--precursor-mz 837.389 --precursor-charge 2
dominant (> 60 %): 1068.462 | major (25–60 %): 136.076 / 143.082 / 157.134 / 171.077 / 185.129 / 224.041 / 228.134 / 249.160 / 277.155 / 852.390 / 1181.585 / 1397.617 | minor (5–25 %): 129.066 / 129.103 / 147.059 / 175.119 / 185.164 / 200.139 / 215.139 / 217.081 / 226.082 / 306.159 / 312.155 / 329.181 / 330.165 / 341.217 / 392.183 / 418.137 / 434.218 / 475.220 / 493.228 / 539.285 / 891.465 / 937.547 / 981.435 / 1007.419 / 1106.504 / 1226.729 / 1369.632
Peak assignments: 175.12 is y1 +R; 306.16 is y2 +M; 434.22 is y3 +Q; 852.39 is y7; 981.44 is y8 +E; 1068.46 is y9 +S; 1397.62 is y12 +DTL; 277.16 is b2 +YL; 392.18 is b3 +D; 493.23 is b4 +T; 475.22 is b4-H2O; 249.16 is a2; 215.14 is int(TL); 217.08 is int(DT); 312.16 is int(LDT-H2O); 330.17 is int(LDT); 136.08 is immonium Y
Ranked matches:
1. YLDTLSEGMVMQMR	almost certain
Chemical formula: C70H116N18O23S3 | Calculated mass: 1672.7623 Da | Protein match: SPbeta prophage-derived uncharacterized protein YopR (yopR, O34558) | Precursor neutral mass: 1672.763 Da | Residues the ladder does not order: Y1-L2, G8-M11

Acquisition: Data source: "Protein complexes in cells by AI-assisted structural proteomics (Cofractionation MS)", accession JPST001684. The sample is from Bacillus subtilis subsp. subtilis str. 168. The protease used was trypsin. The mass spectrometer was Q Exactive.